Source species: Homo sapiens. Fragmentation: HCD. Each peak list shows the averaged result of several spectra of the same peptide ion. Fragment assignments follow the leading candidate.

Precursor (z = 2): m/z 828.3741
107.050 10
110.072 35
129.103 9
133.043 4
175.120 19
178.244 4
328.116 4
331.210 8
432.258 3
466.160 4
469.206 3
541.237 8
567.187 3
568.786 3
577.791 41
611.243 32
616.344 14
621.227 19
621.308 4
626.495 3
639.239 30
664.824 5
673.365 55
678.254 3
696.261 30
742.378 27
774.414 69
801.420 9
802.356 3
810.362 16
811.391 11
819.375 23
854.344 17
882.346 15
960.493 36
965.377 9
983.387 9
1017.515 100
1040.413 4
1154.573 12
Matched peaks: 175.120: y1, 331.210: y3, 432.258: y4, 616.344: y6, 673.365: y7, 774.414: y8, 960.493: y9, 1017.515: y10, 1154.573: y11, 577.791: y11++, 621.308: y12++, 664.824: y13++, 328.116: b3, 639.239: b6, 696.261: b7, 882.346: b8, 983.387: b9, 1040.413: b10, 568.786: y11-H2O++, 621.227: b6-H2O, 678.254: b7-H2O, 965.377: b9-H2O, 611.243: a6, 854.344: a8, 819.375: prec-H2O++, 110.072: imm(H)
What it could be:
  Q(-17.03)SESSHGWTGPSTGVR - 0.99
Molecular formula: C69H102N22O26
Backbone bonds with an ion: 11 of 15
From protein: Filaggrin (FLG, P20930)
Location: 802-817